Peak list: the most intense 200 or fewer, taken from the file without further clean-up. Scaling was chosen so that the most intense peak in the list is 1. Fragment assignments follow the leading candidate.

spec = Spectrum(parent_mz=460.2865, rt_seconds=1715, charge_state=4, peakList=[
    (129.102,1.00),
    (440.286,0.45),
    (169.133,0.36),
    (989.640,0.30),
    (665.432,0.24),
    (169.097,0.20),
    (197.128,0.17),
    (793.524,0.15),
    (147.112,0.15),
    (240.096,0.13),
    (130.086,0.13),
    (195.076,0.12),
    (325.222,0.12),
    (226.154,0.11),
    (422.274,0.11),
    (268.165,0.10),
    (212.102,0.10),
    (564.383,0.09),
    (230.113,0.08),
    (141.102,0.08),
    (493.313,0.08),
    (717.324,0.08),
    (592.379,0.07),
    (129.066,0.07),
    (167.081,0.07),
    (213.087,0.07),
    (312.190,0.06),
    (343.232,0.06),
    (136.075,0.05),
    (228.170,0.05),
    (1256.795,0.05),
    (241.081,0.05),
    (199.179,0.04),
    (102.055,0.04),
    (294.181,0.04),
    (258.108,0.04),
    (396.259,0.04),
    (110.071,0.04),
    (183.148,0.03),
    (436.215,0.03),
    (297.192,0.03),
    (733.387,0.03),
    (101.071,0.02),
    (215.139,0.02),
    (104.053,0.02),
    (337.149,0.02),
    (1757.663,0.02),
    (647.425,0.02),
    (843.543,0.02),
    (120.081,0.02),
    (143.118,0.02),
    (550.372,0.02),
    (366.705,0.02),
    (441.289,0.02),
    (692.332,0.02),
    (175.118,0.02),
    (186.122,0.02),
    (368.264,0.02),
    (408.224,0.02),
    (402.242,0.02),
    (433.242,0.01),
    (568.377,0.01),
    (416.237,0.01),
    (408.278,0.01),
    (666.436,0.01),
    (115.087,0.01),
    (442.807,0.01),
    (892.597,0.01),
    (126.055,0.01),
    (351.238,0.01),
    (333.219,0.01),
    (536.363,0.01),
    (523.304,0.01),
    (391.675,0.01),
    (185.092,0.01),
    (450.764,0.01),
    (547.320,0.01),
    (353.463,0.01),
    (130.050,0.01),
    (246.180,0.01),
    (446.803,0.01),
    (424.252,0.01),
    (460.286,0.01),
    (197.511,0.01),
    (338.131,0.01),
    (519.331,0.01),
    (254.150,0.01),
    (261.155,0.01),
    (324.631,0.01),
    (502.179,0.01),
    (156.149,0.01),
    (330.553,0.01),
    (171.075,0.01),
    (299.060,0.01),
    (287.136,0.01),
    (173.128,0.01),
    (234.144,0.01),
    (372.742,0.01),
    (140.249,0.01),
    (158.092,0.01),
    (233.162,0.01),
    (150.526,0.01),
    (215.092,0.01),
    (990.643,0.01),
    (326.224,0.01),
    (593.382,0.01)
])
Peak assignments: 147.11 -> y1 | 246.18 -> y2 | 343.23 -> y3 | 440.29 -> y4 | 568.38 -> y5 | 665.43 -> y6 | 333.22 -> y6++ | 793.52 -> y7 | 892.60 -> y8 | 446.80 -> y8++ | 989.64 -> y9 | 330.55 -> y9+++ | 1256.80 -> y12 | 258.11 -> b2 | 523.30 -> b10++ | 424.25 -> b12+++ | 129.10 -> y1-H2O | 130.09 -> y1-NH3 | 228.17 -> y2-H2O | 325.22 -> y3-H2O | 422.27 -> y4-H2O | 240.10 -> b2-H2O | 241.08 -> b2-NH3 | 337.15 -> b3-H2O | 338.13 -> b3-NH3 | 436.22 -> b4-H2O | 733.39 -> b7-NH3 | 366.71 -> b7-H2O++ | 416.24 -> b8-H2O++ | 101.07 -> a1 | 230.11 -> a2 | 460.29 -> precursor++++ | 268.17 -> PAV internal | 294.18 -> PPV internal | 297.19 -> KPA internal | 396.26 -> VKPA internal | 493.31 -> PVKPA internal | 519.33 -> PKPPV internal | 550.37 -> PVKPK internal | 592.38 -> PVKPAV internal | 647.43 -> PVKPKP internal | 102.06 -> immonium E | 326.22 -> y3-H2O 13C | 441.29 -> y4 13C | 593.38 -> PVKPAV internal 13C | 666.44 -> y6 13C | 990.64 -> y9 13C
Rank 1: QEPVKPAVPVKPKPPVK (0.99)
Mods: none
Monoisotopic mass: 1837.1189 Da
Precursor error: -1.1 ppm
Share of listed intensity explained: 63%
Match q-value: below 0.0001
From protein: Lipoprotein (HMPREF9195_01708, A0AA87TE94)
Protein positions: 52-68
Stretches of unproven order: Q1-E2, P3-K5, P6-V8

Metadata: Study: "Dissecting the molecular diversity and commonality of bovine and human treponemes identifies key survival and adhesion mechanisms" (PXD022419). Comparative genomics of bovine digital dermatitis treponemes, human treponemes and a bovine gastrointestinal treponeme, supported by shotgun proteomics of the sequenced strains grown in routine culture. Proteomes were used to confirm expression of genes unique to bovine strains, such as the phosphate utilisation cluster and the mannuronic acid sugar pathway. Conditions of this sample: material: cell pellet. Proteolysis was carried out with trypsin. Instrument for these spectra: Q Exactive.